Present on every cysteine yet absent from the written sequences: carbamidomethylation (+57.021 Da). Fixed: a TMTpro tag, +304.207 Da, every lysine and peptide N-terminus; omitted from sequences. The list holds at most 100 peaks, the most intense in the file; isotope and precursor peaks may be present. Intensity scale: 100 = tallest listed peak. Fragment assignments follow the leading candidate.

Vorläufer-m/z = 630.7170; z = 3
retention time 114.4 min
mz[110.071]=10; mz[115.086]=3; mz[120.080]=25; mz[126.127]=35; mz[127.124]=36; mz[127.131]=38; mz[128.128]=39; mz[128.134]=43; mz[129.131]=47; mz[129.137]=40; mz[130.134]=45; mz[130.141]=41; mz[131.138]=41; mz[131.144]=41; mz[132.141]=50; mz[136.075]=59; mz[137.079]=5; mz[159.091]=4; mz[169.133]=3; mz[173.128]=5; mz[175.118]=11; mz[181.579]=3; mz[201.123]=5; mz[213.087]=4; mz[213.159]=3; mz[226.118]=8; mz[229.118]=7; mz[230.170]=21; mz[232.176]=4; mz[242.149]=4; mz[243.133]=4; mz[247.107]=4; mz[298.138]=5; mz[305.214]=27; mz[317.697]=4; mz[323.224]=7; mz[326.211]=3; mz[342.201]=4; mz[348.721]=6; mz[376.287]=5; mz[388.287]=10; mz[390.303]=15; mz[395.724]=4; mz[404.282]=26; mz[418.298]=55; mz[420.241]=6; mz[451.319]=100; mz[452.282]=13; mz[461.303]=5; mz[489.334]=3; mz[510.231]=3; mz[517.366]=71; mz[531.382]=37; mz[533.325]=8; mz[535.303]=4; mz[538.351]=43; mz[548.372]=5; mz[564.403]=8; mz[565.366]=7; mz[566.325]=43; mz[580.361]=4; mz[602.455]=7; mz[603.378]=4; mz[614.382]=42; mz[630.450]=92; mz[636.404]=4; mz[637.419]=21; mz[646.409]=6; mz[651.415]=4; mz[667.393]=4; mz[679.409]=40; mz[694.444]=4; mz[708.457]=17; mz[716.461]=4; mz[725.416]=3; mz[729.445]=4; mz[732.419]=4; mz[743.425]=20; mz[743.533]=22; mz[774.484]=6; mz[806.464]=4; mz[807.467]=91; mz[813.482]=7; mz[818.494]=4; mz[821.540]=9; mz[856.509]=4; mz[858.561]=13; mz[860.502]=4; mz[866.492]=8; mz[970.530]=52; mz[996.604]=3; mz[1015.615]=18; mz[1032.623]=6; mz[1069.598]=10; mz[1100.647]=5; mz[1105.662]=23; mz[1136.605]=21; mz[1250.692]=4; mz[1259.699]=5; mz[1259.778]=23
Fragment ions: immonium F 120.080; tag reporter 126.127; tag reporter 127.124; tag reporter 127.131; tag reporter 128.128; tag reporter 128.134; tag reporter 129.131; tag reporter 129.137; tag reporter 130.134; tag reporter 130.141; tag reporter 131.138; tag reporter 131.144; tag reporter 132.141; immonium Y 136.075; immonium Y iso1 137.079; internal-VL 213.159; internal-IQ 242.149; intact tag 305.214; y1 451.319; b1 452.282; y2 538.351; b2 566.325; y3 637.419; a3 651.415; b3 679.409; y4 708.457; b4 807.467; y5 821.540; b5 970.530; b6 1069.598
Match: FNIQYVLAVSK
Certainty: almost certain
Error: +1.1 ppm; Matched intensity: 58%; Bond coverage: 10 of 10; Protein: Periodic tryptophan protein 2 homolog (Pwp2, Q8BU03); Taxon: Mus musculus; Stretches of unproven order: none

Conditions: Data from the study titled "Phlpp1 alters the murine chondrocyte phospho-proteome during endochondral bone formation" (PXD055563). Taxonomy: Mus musculus. The sample: material: chondrocytes; extract: total protein (unenriched); fraction: 02. The protease here was trypsin. The mass spectrometer used for acquisition was Orbitrap Fusion Lumos.